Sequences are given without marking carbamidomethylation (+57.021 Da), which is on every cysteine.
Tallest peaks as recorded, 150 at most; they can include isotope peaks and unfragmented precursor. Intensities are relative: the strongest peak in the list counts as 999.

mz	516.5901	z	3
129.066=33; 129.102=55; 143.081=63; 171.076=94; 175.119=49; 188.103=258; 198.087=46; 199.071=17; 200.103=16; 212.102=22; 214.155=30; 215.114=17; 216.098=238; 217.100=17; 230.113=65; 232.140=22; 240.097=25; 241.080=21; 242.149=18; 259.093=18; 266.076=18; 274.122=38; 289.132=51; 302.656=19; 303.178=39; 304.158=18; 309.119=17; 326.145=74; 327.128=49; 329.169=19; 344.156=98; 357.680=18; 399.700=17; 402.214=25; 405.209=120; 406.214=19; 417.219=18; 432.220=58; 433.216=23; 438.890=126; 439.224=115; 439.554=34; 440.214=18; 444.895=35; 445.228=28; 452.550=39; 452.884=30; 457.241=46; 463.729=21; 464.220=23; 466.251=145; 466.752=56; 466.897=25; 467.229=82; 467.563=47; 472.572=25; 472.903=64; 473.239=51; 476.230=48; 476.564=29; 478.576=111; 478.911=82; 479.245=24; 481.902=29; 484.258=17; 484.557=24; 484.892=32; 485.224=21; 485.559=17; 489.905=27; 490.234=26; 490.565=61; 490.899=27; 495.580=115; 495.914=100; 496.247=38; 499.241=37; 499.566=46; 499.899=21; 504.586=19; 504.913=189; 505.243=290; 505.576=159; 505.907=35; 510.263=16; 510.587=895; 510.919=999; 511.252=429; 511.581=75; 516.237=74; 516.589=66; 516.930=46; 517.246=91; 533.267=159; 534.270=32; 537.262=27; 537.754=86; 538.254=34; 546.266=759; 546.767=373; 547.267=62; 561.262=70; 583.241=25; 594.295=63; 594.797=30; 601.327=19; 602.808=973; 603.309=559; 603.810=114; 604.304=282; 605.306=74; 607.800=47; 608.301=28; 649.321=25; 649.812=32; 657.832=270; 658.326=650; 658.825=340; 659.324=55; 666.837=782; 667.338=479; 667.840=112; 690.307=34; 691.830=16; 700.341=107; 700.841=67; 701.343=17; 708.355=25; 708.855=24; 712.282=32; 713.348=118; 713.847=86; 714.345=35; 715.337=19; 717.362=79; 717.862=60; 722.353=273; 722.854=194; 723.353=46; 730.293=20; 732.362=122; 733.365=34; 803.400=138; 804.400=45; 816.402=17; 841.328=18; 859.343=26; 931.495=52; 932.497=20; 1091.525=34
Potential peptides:
  NTQICKAQAQTER 0.99
Modified residues: only the fixed ones
Precursor mass error: -2.4 ppm
Share of listed intensity explained: 73%
Precursor neutral mass: 1546.748 Da
Order taken from the database: none
Peak identities: y1 (175.119); a2 (188.103); b2-H2O (198.087); b2-NH3 (199.071); internal AQ (200.103); internal TQ-H2O (212.102); internal QI-CO (214.155); b2 (216.098); b2 iso1 (217.100); internal TQ (230.113); internal QI (242.149); internal IC (274.122); internal CK (289.132); y5(2+) (302.656); y2 (304.158); b3-H2O (326.145); b3-NH3 (327.128); b3 (344.156); y6-H2O(2+) (357.680); b7-H2O(2+) (399.700); internal ICK (402.214); y3 (405.209); y3 iso1 (406.214); b4-NH3 (440.214); y11(3+) (444.895); y11(3+) iso1 (445.228); b4 (457.241); b8-H2O(2+) (463.729); b8-NH3(2+) (464.220); y8(2+) (466.251); y8(2+) iso1 (466.752); y12(3+) (478.576); y12(3+) iso1 (478.911); y12(3+) iso2 (479.245); p-H2O(3+) (510.587); p-NH3(3+) (510.919); p-NH3(3+) iso1 (511.252); p(3+) (516.589); y4 (533.267); y4 iso1 (534.270); y9-H2O(2+) (537.262); y9-NH3(2+) (537.754); y9-NH3(2+) iso1 (538.254); y9(2+) (546.266); y9(2+) iso1 (546.767); y9(2+) iso2 (547.267); y10-NH3(2+) (594.295); y10-NH3(2+) iso1 (594.797); y10(2+) (602.808); y10(2+) iso1 (603.309); y10(2+) iso2 (603.810); y5 (604.304); y5 iso1 (605.306); y11-H2O(2+) (657.832); y11-NH3(2+) (658.326); y11-NH3(2+) iso1 (658.825); y11-NH3(2+) iso2 (659.324); y11(2+) (666.837); y11(2+) iso1 (667.338); y11(2+) iso2 (667.840); y12-H2O(2+) (708.355); y12-H2O(2+) iso1 (708.855); y6-NH3 (715.337); y12(2+) (717.362); y12(2+) iso1 (717.862); y6 (732.362); y6 iso1 (733.365); y7 (803.400); y7 iso1 (804.400); b7 (816.402); y8 (931.495); y8 iso1 (932.497); y9 (1091.525)
Further peaks fit a co-eluting peptide: EGREEEEEEEAGR (3+, m/z 516.88): y2 (232.140); y3 (303.178); y4 (432.220); y5 (561.262); y6 (690.307); b7 (859.343)

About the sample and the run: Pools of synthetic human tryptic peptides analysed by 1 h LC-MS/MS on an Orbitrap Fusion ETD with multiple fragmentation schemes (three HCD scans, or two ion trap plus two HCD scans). Sample details: run type: standard. The fragments were produced by HCD. Material: synthetic peptides.